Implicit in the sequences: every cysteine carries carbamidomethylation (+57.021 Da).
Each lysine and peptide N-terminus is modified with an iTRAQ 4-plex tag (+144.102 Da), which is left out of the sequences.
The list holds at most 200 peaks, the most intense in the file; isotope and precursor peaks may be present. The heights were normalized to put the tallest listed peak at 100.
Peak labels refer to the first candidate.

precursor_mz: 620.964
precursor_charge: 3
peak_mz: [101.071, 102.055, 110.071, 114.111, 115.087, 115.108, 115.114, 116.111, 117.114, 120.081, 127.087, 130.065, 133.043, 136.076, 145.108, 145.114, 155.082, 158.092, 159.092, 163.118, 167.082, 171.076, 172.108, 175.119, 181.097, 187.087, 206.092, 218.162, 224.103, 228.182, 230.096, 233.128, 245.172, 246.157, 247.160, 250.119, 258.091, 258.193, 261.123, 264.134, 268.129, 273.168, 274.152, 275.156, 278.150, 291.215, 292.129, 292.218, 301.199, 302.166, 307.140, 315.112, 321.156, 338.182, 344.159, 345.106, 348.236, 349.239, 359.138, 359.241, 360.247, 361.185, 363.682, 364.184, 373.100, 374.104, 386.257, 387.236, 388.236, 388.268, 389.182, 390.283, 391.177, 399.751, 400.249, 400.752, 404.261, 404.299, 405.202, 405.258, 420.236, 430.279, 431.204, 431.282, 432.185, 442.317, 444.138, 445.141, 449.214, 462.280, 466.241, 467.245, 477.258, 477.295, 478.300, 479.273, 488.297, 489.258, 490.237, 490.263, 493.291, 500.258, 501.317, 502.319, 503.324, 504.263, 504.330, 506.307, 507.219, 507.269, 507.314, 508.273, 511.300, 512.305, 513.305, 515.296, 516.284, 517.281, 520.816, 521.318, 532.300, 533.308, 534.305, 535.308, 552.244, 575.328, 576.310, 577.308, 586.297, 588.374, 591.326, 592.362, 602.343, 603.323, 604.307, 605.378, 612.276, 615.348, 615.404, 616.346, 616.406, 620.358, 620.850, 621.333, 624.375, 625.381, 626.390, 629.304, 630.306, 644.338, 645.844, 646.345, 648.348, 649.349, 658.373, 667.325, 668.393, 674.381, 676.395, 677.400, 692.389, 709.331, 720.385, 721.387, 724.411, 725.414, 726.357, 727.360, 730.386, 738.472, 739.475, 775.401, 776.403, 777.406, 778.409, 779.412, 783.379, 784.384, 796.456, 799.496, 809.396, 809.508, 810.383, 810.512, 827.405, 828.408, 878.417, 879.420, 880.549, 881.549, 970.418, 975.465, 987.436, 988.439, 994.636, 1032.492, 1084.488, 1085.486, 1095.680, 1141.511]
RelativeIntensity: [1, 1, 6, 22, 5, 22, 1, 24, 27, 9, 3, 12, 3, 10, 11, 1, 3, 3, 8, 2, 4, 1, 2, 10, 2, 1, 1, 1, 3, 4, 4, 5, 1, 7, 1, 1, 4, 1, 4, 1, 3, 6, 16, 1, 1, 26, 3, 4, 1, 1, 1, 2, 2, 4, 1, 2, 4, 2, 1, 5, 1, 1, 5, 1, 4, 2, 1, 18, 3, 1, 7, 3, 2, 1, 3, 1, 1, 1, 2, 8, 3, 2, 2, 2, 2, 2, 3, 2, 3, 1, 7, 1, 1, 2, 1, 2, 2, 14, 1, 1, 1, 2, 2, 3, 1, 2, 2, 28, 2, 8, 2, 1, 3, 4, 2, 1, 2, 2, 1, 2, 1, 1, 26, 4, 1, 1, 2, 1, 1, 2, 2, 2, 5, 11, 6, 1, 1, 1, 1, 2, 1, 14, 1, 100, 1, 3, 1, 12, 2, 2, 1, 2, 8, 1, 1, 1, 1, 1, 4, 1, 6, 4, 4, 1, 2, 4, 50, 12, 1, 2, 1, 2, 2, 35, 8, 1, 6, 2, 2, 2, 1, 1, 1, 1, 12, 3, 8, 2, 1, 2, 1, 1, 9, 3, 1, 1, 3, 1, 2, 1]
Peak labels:
ion	m/z
y5	726.357
b5	777.406
a3	506.307
reporter ion	117.114
b3	534.305
reporter ion	116.111
reporter ion	115.108
reporter ion	114.111
b2	387.236
b1	274.152
y6	827.405
y4	629.304
y5 13C	727.360
whole tag	145.108
imm. Y	136.076
y1	175.119
y7	987.436
imm. F	120.081
imm. W	159.092
b5 13C	778.409
y3	466.241
internal-PYQ	389.182
a1	246.157
a4	692.389
internal-PY-CO	233.128
y5^2+	363.682
a2	359.241
b4	720.385
y5-NH3	709.331
internal-PY	261.123
internal-PC-CO	230.096
internal-PC	258.091
y2	338.182
b3 13C	535.308
internal-YQ	292.129
internal-GP-CO	127.087
y1-NH3	158.092
y6 13C	828.408
y8	1084.488
internal-GP	155.082
b2 13C	388.236
y7 13C	988.439
y3-NH3	449.214
imm. C(cam)	133.043
y2-NH3	321.156
internal-GPC	315.112
internal-FWG	391.177
y4 13C	630.306
internal-IFWG	504.263
y6-H2O^2+	405.202
a3 13C	507.314
y5^2+ 13C	364.184
y4-NH3	612.276
imm. Q	101.071
y6-NH3	810.383
b1 13C	275.156
a2 13C	360.247
y9	1141.511
internal-PYQY	552.244
y8 13C	1085.486
reporter ion	115.114
a1 13C	247.160
internal-PCT	359.138
y6-H2O	809.396
y3 13C	467.245
imm. E	102.055
b4 13C	721.387
b5 13C2	779.412
y7-NH3	970.418
internal-YQ-CO	264.134
Candidate: EIFWGPCTPYQYR [99%]
PTMs: only the fixed ones
Formula: C85[13C]3H121N20[15N]O22S
Theoretical neutral mass: 1859.8787 Da
Explained intensity: 53%
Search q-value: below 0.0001
Protein's organism: Mus musculus

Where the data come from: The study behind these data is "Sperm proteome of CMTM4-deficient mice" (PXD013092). The origin of the sample is Mus musculus. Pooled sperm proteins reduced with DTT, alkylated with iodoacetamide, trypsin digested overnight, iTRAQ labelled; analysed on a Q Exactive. Recorded for this sample: material: sperm; itraq mix: Cmtm4 knockout and wild type. The enzyme used for digestion was trypsin. The mass spectrometer used for acquisition was Q Exactive.